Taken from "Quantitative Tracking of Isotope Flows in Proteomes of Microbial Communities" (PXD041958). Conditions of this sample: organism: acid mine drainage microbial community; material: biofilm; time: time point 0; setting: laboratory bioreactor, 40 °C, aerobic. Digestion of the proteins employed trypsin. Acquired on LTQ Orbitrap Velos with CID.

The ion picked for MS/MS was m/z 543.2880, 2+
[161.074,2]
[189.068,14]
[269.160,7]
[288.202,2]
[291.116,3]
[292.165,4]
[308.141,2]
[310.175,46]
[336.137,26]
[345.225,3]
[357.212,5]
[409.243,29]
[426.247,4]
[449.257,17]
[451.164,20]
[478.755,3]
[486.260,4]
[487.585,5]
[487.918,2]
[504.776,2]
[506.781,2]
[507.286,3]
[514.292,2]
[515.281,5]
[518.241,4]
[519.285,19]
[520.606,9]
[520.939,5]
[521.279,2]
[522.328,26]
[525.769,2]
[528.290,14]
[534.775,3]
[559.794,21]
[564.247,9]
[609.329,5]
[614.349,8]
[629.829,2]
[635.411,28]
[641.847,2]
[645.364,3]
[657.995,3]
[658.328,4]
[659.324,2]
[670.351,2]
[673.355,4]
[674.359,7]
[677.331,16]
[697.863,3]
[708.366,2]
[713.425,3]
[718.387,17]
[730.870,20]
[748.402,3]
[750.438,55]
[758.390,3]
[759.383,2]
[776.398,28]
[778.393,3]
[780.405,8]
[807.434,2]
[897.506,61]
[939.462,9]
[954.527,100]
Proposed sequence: MGFDLLVYK
Assignment confidence: 99%
Molecular formula: C52H80N10O13S | Monoisotopic mass: 1084.5627 Da | Precursor error: -1.2 ppm | Share of listed intensity explained: 69% | Bonds covered: 8 of 8 | Observed mass: 1084.561 Da
Fragment matches: 161.074 [a2], 189.068 [b2], 292.165 [y2-H2O], 308.141 [a3], 310.175 [y2], 336.137 [b3], 409.243 [y3], 449.257 [y7²⁺], 451.164 [b4], 522.328 [y4], 534.775 [precursor-NH3²⁺], 564.247 [b5], 635.411 [y5], 659.324 [b6-H2O], 677.331 [b6], 748.402 [a7], 750.438 [y6], 758.390 [b7-H2O], 776.398 [b7], 897.506 [y7], 939.462 [b8], 954.527 [y8]